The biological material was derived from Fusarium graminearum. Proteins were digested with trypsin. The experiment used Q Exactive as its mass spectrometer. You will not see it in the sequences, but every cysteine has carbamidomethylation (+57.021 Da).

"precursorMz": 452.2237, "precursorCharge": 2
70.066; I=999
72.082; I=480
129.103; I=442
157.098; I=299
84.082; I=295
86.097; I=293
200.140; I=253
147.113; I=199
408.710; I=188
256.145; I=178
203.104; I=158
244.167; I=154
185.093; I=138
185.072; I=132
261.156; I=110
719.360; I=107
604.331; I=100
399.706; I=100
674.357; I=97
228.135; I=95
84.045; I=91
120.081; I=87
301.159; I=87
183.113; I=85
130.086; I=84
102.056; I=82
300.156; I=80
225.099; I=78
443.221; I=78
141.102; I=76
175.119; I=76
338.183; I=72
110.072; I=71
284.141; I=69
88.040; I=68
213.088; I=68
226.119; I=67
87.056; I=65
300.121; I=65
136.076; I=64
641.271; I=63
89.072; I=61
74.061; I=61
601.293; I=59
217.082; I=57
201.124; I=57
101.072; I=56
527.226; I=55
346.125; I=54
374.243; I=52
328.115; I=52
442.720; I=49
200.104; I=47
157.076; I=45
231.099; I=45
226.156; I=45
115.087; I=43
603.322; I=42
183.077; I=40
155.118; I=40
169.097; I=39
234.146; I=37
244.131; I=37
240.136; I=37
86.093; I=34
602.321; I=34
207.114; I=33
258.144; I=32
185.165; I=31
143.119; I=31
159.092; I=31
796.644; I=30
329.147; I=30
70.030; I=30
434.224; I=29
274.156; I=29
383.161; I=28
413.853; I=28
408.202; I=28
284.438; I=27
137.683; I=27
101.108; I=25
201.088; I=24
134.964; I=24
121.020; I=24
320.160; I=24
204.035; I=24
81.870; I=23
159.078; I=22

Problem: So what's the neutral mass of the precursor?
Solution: 902.433 Da [(m/z − 1.00728) × 2].

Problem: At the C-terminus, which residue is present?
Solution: K = lysine.

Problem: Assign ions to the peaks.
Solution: y1 +K (147.113); y2 +N (261.156); y3 +L (374.243); y5 +TE (604.331); y6 +D (719.360); y7(2+) +P (408.710); b2 +SP (185.093); b3 +D (300.121); y1-H2O (129.103); y1-NH3 (130.086); y2-NH3 (244.131); y7-H2O(2+) (399.706); b4-H2O (383.161); a2 (157.098); parent-H2O(2+) (443.221); DTE-H2O internal (328.115); DTE internal (346.125); immonium P (70.066); immonium T (74.061); immonium E-H2O (84.045); immonium K-NH3 (84.082); immonium L/I (86.097); immonium N (87.056); immonium D (88.040); immonium K (101.108); immonium E (102.056)

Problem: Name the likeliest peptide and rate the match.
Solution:
#1 SPDTELNK (confident, 99%)

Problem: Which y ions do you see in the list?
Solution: y1, y2, y3, y5, y6 and y7.

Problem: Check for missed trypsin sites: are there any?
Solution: Missed sites: 0.